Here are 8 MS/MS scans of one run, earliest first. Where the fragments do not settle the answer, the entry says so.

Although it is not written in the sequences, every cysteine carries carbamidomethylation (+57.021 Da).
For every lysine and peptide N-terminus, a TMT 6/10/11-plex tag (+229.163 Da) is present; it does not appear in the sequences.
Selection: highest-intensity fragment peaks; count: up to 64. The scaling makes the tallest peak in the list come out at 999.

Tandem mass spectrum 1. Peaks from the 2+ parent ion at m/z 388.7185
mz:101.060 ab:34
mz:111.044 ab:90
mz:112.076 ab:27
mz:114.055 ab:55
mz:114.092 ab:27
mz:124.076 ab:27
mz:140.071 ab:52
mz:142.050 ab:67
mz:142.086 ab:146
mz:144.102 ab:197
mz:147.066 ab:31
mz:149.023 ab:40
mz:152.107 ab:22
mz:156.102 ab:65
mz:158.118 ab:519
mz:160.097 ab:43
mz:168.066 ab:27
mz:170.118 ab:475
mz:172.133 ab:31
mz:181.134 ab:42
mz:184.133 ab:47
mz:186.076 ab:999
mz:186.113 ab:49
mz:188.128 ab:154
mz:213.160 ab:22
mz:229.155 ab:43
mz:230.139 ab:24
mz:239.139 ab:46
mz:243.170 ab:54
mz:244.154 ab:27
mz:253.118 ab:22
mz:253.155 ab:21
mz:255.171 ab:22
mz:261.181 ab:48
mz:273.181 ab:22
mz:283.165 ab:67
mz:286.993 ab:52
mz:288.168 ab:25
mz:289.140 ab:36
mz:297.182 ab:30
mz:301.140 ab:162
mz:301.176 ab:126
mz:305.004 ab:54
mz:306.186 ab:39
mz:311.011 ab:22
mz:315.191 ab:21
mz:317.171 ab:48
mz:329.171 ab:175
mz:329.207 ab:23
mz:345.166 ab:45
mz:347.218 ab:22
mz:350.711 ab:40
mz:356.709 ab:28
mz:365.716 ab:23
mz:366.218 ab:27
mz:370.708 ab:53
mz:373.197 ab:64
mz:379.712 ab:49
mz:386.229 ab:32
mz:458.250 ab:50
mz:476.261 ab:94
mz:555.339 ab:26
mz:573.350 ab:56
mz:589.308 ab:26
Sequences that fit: no peptide assigned

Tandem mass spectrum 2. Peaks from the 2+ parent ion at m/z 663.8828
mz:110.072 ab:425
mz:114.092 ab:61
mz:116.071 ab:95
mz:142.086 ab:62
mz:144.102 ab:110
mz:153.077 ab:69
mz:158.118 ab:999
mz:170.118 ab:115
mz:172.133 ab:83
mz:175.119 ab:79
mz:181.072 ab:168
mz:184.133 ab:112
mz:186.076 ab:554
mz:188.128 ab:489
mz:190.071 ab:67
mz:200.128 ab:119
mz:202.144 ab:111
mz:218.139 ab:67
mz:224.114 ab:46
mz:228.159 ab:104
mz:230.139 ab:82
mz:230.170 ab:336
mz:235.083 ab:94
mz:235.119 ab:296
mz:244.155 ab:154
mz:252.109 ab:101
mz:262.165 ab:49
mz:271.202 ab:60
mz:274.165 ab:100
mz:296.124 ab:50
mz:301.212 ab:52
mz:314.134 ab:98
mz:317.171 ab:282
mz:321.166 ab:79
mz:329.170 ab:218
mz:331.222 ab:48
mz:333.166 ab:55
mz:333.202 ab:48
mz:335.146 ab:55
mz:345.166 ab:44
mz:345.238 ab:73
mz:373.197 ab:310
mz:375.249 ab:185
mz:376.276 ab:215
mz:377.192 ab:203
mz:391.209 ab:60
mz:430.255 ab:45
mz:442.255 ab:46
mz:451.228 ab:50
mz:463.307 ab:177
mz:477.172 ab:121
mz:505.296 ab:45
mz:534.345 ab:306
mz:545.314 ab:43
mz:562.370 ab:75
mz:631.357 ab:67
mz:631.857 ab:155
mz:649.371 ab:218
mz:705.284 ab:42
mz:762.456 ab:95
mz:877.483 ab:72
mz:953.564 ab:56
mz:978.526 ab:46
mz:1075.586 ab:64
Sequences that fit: not identified

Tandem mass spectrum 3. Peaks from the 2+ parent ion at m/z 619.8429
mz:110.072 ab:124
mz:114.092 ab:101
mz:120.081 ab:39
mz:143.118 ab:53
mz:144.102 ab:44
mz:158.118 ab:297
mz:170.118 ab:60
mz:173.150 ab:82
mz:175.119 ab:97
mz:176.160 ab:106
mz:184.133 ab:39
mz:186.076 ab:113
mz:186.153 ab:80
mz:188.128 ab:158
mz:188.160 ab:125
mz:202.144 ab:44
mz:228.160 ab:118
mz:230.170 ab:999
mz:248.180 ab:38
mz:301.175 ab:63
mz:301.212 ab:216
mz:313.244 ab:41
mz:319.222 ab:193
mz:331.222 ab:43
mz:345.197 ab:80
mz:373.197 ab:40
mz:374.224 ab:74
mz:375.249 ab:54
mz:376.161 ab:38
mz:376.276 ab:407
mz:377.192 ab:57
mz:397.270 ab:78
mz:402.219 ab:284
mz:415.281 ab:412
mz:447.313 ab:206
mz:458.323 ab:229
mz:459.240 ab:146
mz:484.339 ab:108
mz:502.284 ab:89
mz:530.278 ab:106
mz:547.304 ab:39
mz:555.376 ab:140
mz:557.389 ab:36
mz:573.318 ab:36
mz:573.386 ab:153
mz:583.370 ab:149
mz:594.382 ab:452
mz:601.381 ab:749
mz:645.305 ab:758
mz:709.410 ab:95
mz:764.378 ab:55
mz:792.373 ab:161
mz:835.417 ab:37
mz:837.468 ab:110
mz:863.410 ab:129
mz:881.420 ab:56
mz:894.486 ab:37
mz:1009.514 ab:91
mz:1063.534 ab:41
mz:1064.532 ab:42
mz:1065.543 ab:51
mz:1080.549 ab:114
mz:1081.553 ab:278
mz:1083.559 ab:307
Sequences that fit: unassigned

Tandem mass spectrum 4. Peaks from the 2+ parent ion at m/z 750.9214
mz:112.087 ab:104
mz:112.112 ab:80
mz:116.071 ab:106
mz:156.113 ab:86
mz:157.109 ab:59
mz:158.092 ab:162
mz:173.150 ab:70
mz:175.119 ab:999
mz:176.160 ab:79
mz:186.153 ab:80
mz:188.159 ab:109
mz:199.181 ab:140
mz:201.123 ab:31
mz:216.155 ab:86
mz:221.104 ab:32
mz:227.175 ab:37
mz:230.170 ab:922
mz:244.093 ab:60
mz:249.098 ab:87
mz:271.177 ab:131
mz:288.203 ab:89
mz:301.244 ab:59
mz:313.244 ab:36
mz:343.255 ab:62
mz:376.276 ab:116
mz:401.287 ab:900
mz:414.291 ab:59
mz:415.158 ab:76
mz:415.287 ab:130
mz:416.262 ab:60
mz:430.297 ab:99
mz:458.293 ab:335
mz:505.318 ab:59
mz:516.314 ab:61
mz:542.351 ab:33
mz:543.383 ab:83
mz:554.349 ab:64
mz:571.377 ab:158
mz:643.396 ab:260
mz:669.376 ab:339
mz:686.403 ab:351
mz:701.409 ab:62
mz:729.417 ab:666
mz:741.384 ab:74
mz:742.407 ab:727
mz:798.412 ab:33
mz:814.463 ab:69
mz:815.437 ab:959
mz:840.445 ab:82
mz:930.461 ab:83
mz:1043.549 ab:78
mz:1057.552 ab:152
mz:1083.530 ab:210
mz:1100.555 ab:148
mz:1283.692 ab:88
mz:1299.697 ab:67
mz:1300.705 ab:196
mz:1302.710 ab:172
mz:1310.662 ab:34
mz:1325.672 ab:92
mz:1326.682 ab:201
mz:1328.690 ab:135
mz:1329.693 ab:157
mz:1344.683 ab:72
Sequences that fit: unassigned

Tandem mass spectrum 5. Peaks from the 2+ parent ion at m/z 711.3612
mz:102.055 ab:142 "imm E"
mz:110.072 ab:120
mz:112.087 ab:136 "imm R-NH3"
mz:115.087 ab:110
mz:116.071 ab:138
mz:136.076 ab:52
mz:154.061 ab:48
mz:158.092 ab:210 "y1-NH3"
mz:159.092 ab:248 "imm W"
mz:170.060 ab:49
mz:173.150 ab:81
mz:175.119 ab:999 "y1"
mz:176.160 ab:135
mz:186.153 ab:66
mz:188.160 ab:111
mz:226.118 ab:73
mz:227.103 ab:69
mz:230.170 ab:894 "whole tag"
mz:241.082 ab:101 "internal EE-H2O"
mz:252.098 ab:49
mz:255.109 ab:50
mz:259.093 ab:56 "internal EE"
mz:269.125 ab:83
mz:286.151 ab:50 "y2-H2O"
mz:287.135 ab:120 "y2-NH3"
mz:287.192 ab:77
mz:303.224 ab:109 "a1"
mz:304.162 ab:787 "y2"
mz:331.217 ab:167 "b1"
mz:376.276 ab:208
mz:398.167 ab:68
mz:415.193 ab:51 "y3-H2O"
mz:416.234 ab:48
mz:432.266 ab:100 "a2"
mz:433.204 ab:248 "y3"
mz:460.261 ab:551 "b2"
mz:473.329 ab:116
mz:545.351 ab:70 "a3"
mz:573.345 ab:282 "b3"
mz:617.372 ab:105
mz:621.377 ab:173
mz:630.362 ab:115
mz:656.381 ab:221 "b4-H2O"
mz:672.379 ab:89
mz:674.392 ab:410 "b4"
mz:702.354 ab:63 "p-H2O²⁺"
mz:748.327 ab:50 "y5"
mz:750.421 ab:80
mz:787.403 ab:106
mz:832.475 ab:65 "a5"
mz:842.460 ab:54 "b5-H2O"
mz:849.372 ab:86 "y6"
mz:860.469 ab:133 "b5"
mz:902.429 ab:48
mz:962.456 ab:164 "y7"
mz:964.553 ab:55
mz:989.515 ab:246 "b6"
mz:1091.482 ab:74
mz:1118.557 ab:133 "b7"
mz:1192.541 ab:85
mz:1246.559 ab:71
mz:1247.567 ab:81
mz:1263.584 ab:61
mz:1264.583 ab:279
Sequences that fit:
- TELTWEEER	99%
Chemical formula: C59[13C]4H97N14[15N]O22

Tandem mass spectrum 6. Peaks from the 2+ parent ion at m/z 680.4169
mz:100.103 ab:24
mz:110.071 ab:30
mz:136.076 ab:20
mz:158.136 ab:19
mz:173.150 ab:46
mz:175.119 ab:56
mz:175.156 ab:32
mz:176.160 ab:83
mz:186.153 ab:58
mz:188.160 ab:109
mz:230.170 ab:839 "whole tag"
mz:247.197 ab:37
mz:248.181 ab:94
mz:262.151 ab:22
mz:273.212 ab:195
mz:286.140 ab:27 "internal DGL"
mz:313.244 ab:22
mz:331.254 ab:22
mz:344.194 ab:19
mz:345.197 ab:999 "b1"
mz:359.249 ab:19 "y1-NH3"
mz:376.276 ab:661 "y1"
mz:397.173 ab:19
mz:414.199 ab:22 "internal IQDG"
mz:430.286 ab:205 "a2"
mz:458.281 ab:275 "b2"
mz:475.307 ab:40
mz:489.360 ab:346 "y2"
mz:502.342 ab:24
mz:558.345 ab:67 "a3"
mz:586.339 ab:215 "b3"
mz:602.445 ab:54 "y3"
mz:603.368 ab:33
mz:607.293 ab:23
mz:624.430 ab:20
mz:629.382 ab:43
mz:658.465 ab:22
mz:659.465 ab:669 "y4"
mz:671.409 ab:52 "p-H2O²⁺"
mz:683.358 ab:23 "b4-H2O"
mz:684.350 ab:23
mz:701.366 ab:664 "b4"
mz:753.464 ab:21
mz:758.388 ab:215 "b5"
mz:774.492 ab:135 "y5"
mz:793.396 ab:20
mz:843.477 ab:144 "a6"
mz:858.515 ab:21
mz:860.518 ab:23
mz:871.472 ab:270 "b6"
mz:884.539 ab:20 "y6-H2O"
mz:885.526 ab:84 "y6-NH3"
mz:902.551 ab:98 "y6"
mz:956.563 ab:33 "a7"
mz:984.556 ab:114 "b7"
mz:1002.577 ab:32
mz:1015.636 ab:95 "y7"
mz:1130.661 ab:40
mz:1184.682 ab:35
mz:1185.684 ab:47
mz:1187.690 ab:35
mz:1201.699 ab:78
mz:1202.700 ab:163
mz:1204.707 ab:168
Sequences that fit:
- DIQDGLLK	99%
Chemical formula: C55[13C]8H108N12[15N]2O18

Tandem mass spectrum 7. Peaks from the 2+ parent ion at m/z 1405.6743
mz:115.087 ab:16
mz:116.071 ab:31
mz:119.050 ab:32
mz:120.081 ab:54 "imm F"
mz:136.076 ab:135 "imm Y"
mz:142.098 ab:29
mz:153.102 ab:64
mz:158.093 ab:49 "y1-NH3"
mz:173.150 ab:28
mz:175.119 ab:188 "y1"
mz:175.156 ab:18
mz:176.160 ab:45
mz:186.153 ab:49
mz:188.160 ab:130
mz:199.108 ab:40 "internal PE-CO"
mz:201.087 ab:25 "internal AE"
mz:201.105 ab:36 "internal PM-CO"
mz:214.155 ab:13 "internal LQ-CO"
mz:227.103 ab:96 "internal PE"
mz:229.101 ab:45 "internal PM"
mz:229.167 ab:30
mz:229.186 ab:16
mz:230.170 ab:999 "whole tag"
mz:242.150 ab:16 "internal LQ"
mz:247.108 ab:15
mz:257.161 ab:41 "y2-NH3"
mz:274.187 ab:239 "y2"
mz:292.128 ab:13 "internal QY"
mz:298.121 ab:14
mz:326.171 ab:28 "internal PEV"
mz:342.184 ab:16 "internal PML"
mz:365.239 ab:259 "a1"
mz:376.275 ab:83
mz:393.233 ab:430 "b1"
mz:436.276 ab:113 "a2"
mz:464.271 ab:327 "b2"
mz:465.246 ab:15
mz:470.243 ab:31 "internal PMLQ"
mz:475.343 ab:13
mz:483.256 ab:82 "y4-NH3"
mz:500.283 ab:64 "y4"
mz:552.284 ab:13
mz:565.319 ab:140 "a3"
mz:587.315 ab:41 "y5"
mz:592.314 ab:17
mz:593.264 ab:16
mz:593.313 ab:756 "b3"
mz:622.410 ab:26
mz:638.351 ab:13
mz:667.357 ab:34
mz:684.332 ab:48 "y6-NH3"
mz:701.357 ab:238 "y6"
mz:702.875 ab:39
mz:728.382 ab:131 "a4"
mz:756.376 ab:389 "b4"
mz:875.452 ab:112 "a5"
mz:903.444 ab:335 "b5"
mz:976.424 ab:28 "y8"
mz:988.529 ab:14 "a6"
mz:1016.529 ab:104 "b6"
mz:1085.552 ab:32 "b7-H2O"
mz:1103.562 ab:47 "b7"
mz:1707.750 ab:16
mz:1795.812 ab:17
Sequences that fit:
- YAEYFISPMLQYVCDNSPEVR	99%
Chemical formula: C124[13C]4H189N28[15N]O38S2

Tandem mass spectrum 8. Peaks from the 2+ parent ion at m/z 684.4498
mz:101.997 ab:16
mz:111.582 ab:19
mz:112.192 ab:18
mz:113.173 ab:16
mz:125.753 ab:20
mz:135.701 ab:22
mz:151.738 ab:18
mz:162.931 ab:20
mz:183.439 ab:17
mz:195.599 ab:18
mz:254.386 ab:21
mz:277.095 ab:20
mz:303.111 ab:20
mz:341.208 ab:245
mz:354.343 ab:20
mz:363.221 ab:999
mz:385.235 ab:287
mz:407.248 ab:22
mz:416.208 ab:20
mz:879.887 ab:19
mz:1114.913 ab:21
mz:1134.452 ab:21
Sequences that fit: unknown

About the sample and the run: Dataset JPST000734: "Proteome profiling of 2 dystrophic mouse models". The sample under study is from Mus musculus. Sample conditions: strain: C57BL/6 background; material: tibialis anterior muscle; health: mixed: healthy and Duchenne muscular dystrophy models; time: 16 weeks of age; multiplexed genotypes: wild type, mdx, mdx52 (3 mice each); fraction: IEF fraction 23. Protease used: trypsin. Measured on Q Exactive (HCD).